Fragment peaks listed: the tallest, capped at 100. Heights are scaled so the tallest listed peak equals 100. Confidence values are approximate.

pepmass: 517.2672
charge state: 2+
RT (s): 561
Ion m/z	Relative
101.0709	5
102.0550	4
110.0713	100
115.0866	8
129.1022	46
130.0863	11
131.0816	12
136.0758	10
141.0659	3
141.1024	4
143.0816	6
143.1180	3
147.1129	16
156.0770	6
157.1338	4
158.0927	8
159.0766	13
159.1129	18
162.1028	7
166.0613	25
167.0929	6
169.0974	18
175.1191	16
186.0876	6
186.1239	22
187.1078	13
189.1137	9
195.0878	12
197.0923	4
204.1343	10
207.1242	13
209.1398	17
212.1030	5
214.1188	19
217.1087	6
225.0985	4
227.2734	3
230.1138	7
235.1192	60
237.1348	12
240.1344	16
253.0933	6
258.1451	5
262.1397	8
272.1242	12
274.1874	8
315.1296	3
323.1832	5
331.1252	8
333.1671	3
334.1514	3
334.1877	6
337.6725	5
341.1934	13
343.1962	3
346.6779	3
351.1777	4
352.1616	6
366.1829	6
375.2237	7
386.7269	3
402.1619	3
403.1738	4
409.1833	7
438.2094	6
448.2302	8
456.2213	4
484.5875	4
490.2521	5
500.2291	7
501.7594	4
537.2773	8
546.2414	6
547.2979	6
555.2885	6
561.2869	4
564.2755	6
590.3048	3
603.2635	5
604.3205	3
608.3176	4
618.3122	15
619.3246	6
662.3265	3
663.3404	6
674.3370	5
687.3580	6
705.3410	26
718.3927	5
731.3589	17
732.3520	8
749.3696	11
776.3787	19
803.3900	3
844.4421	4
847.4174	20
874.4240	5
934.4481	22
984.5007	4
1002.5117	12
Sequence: VSAASGADIDK [good]
Mass error: +10.7 ppm
Share of listed intensity explained: 29%
Bonds covered: 10 of 10
Explained peaks: y1 = 147.1129, y2 = 262.1397, y3 = 375.2237, y4 = 490.2521, y5 = 561.2869, y6 = 618.3122, y7 = 705.3410, y8 = 776.3787, y9 = 847.4174, y10 = 934.4481, b2 = 187.1078, b3 = 258.1451, y1-H2O = 129.1022, y1-NH3 = 130.0863, b2-H2O = 169.0974, b3-H2O = 240.1344, a2 = 159.1129, int. SAA-H2O = 212.1030, int. SAA = 230.1138, int. SGAD = 331.1252

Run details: For digestion, trypsin was used. Ion dissociation was performed by HCD.